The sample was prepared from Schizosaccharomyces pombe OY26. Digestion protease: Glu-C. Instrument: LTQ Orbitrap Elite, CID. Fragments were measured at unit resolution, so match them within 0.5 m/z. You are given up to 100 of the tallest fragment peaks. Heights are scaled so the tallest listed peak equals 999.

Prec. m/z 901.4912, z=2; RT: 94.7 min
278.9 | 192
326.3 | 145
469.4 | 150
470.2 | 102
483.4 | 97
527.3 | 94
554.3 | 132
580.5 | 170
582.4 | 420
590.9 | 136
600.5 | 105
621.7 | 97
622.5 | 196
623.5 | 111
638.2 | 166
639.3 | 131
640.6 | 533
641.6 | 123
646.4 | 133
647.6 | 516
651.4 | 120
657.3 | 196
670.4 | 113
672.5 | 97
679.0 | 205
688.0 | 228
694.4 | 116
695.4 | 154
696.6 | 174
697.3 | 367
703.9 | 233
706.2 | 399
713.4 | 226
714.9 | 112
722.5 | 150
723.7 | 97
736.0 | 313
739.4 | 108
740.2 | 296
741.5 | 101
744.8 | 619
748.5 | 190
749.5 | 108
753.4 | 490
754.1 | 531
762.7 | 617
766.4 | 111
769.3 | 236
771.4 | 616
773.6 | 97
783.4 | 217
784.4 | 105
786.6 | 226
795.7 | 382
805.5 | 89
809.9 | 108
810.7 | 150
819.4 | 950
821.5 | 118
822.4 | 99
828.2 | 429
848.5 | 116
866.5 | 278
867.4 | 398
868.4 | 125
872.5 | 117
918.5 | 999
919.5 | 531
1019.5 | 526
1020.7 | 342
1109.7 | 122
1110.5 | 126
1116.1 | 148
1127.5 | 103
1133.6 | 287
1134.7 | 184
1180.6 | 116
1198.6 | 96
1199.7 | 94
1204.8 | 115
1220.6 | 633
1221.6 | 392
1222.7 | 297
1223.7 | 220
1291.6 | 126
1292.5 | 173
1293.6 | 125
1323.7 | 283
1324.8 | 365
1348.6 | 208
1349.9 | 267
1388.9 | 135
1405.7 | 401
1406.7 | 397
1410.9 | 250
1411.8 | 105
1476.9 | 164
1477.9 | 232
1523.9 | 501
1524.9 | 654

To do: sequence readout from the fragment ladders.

The neutral mass of the precursor (m/z 901.4912, 2+) is 1800.968 Da.

y ions: C-terminus first, starting mass water plus a proton (19.018):
y ion 821.5: +802.5 = a stretch that the mass alone does not identify
y ion 918.5: +97.0 = P
y ion 1019.5: +101.0 = T
y ion 1133.6: +114.1 = N
y ion 1220.6: +87.0 = S
y ion 1291.6: +71.0 = A
y ion 1348.6: +57.0 = G
y ion 1405.7: +57.1 = G
y ion 1476.9: +71.2 = A
Remaining mass between the last y ion and MH+: 325.1 = a stretch that the mass alone does not identify

Here is the b series, read from the N-terminus and starting from a proton (1.007):
b ion 326.3: +325.3 = a stretch that the mass alone does not identify
b ion 582.4: +256.1 = a mass that would fit K/Q + K/Q
b ion 783.4: +201.0 = possibly N + S (order not shown)
b ion 1109.7: +326.3 = a mass that would fit Y + Y
b ion 1323.7: +214.0 = possibly D + V, or L/I + T (order not shown)
b ion 1410.9: +87.2 = S
b ion 1523.9: +113.0 = L/I
From the last b ion to the whole peptide (MH+ - H2O): 260.1 = possibly E + M, or F + L/I, or L/I + M(+15.99), or P + Y (order not shown)

Given the precursor mass, the b ion at 1109.7 and the y ion at 821.5 break bonds that are 128.2 apart: K/Q

These singly charged ions give only part of the sequence: {325.3}AGGASNTP(K/Q){214.0}SL{260.1}. Read L as L or I.

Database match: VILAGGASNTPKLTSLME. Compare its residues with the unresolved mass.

Gap 325.3 -> VIL (325.237)
Gap 214.0 -> LT (214.132)
Gap 260.1 -> ME (260.083)
Its calculated mass is 1800.966 Da, and the precursor gives 1800.968.

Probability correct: 0.99
Labelled peaks: y7 821.5; y8 918.5; y9 1019.5; y10 1133.6; y11 1220.6; y12 1291.6; y12 2+ 646.4; y13 1348.6; y14 1405.7; y15 1476.9; y16 2+ 795.7; b3 326.3; b7 582.4; b9 783.4; b12 1109.7; b14 1323.7; b15 1410.9; b16 1523.9; b8-H2O 651.4; b9-NH3 766.4; b10-H2O 866.5; b13-H2O 1204.8; a6 483.4; a7 554.3; b9 iso1 784.4; y8 iso1 919.5; y10 iso1 1134.7; y11 iso1 1221.6; y14 iso1 1406.7; b15 iso1 1411.8